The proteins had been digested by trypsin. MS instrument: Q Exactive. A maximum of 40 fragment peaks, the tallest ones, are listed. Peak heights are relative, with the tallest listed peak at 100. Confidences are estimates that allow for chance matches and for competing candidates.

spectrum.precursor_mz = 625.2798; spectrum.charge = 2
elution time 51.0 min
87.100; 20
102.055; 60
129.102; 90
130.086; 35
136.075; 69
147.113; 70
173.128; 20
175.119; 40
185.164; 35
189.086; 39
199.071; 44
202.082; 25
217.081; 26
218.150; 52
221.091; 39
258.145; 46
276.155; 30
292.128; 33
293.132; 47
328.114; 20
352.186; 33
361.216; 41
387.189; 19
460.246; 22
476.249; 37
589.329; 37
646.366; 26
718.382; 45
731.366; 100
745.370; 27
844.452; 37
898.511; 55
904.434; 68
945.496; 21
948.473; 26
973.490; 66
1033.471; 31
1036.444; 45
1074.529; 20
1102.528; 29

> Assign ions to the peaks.
175.119 = y_1 +R, 361.216 = y_3 +VS, 476.249 = y_4 +D, 589.329 = y_5 +L, 718.382 = y_6 +E, 904.434 = y_8 +GE, 1033.471 = y_9 +E, 217.081 = b_2 +DT, 199.071 = b_2-H2O, 328.114 = b_3-H2O, 189.086 = a_2, 102.055 = immonium E

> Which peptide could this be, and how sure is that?
- DTEGEELDVSR (confidence 99%)